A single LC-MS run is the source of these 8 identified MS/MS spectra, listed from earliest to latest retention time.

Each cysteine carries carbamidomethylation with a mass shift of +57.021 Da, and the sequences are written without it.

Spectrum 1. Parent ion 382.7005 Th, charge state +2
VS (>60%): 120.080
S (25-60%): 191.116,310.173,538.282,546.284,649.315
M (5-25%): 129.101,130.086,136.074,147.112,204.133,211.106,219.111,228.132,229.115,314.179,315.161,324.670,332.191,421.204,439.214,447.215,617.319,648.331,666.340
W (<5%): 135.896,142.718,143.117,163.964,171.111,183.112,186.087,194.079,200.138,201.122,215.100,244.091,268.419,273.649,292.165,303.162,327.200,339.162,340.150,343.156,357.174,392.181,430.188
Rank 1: FAVDQGK - near certain
Modified residues: none; Calculated mass: 763.3865 Da; Precursor mass error: -0.0 ppm
Fragment annotation: 147.11 -> y1, 204.13 -> y2, 332.19 -> y3, 447.22 -> y4, 546.28 -> y5, 273.65 -> y5(2+), 617.32 -> y6, 219.11 -> b2, 129.10 -> y1-H2O, 130.09 -> y1-NH3, 314.18 -> y3-H2O, 315.16 -> y3-NH3, 430.19 -> y4-NH3, 191.12 -> a2, 143.12 -> internal-AV-CO, 171.11 -> internal-AV, 186.09 -> internal-QG, 215.10 -> internal-VD, 244.09 -> internal-DQ, 343.16 -> internal-VDQ, 120.08 -> immonium F

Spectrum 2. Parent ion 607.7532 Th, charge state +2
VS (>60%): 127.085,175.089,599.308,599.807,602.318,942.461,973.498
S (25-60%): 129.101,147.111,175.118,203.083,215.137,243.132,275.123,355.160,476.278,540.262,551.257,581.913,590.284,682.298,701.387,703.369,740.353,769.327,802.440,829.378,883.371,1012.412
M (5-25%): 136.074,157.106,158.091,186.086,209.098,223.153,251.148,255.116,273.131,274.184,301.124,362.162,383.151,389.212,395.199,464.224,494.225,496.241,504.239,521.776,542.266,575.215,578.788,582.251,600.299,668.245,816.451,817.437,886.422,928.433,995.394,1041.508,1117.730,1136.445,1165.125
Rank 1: AMENSMSTGMR - near certain
Modified residues: none; Calculated mass: 1213.4890 Da; Precursor mass error: +2.4 ppm
Fragment annotation: 175.12 -> y1, 464.22 -> y4, 551.26 -> y5, 682.30 -> y6, 769.33 -> y7, 883.37 -> y8, 1012.41 -> y9, 203.08 -> b2, 157.11 -> y1-H2O, 158.09 -> y1-NH3, 995.39 -> y9-NH3, 175.09 -> a2

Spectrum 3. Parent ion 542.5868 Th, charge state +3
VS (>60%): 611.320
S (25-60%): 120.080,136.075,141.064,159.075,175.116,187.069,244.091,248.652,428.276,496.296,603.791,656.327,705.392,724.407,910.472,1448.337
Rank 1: GGEGTQDAGEIDAHLR - very likely
Modified residues: none; Calculated mass: 1624.7441 Da; Precursor mass error: -3.4 ppm
Fragment annotation: 175.12 -> y1, 496.30 -> y4, 248.65 -> y4(2+), 611.32 -> y5, 724.41 -> y6, 910.47 -> y8, 244.09 -> b3, 603.79 -> y11-H2O(2+), 141.06 -> internal-GT-H2O, 159.08 -> internal-GT, 187.07 -> internal-GE

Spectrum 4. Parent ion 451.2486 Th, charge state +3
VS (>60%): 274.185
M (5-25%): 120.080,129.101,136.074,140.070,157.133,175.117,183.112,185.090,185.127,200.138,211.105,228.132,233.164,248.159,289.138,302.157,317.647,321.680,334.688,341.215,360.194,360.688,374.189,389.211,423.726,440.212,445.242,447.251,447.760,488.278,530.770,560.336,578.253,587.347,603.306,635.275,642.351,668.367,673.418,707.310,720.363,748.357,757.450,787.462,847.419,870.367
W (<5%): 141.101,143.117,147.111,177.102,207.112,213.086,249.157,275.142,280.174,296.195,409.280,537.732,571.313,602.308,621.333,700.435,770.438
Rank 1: QTEVHGLVVDVR - near certain
Modified residues: none; Calculated mass: 1350.7256 Da; Precursor mass error: -1.2 ppm
Fragment annotation: 175.12 -> y1, 274.19 -> y2, 389.21 -> y3, 488.28 -> y4, 587.35 -> y5, 700.44 -> y6, 757.45 -> y7, 447.76 -> y8(2+), 213.09 -> b2-NH3, 440.21 -> b4-H2O, 578.25 -> b5-NH3, 289.14 -> b5-H2O(2+), 635.28 -> b6-NH3, 317.65 -> b6-H2O(2+), 748.36 -> b7-NH3, 374.19 -> b7-H2O(2+), 847.42 -> b8-NH3, 423.73 -> b8-H2O(2+), 530.77 -> b10-H2O(2+), 445.24 -> prec-H2O(3+)

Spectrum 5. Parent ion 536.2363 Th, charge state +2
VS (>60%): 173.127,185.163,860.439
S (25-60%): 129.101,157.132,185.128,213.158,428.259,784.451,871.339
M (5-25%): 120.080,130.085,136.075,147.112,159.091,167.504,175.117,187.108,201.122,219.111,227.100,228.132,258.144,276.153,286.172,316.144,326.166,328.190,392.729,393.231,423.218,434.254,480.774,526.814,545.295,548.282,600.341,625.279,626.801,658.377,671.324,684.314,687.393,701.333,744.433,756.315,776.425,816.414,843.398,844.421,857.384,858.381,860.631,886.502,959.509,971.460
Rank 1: TVDMSDFEK - near certain
Modified residues: none; Calculated mass: 1070.4590 Da; Precursor mass error: -0.9 ppm
Fragment annotation: 147.11 -> y1, 276.15 -> y2, 423.22 -> y3, 625.28 -> y5, 756.32 -> y6, 871.34 -> y7, 201.12 -> b2, 316.14 -> b3, 129.10 -> y1-H2O, 130.09 -> y1-NH3, 258.14 -> y2-H2O, 173.13 -> a2, 120.08 -> immonium F

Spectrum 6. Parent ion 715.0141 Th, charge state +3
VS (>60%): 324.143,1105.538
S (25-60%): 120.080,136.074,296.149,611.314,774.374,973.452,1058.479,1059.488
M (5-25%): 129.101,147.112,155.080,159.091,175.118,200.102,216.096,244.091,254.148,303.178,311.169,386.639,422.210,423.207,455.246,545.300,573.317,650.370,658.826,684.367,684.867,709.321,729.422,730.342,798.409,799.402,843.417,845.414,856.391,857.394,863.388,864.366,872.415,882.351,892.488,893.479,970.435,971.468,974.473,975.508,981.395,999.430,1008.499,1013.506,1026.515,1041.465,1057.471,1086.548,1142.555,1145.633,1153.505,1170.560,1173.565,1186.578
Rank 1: RDPELYAQLSNFQDQYR - near certain
Modified residues: none; Calculated mass: 2142.0130 Da; Precursor mass error: +3.5 ppm
Fragment annotation: 175.12 -> y1, 709.32 -> y5, 856.39 -> y6, 970.44 -> y7, 1057.47 -> y8, 1170.56 -> y9, 611.31 -> b5, 774.37 -> b6, 845.41 -> b7, 423.21 -> b7(2+), 1086.55 -> b9, 1153.51 -> y9-NH3, 120.08 -> immonium F, 136.07 -> immonium Y, 1058.48 -> y8 M+1, 1059.49 -> y8 M+2

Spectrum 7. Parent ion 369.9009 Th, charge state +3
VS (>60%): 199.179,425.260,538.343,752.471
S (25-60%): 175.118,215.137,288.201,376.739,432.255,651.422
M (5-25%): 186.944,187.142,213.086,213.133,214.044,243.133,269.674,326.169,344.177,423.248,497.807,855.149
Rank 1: LLETLIHLR - near certain
Modified residues: none; Calculated mass: 1106.6812 Da; Precursor mass error: -0.3 ppm
Fragment annotation: 175.12 -> y1, 288.20 -> y2, 425.26 -> y3, 213.13 -> y3(2+), 538.34 -> y4, 269.67 -> y4(2+), 651.42 -> y5, 752.47 -> y6, 376.74 -> y6(2+), 497.81 -> y8(2+), 432.26 -> y7-H2O(2+), 199.18 -> a2, 187.14 -> internal-TL-CO, 215.14 -> internal-TL, 243.13 -> internal-LE, 326.17 -> internal-LET-H2O, 344.18 -> internal-LET

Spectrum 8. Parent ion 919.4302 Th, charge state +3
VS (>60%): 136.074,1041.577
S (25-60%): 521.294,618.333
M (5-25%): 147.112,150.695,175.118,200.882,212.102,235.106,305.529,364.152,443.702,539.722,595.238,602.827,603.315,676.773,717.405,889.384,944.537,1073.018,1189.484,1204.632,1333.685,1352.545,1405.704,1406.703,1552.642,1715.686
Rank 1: FQHDPTYDGQYAEYPNLVCLAVR - very likely
Modified residues: only the fixed ones; Calculated mass: 2755.2701 Da; Precursor mass error: -0.5 ppm
Fragment annotation: 175.12 -> y1, 618.33 -> y5, 717.41 -> y6, 944.54 -> y8, 1041.58 -> y9, 521.29 -> y9(2+), 1204.63 -> y10, 602.83 -> y10(2+), 1333.69 -> y11, 889.38 -> b7, 1189.48 -> b10, 595.24 -> b10(2+), 1352.55 -> b11, 676.77 -> b11(2+), 1552.64 -> b13, 1715.69 -> b14, 212.10 -> internal-PN, 235.11 -> internal-YA, 136.07 -> immonium Y

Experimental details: Digest: trypsin. Tandem mass spectra were obtained on Orbitrap Exploris 480 by means of HCD fragmentation.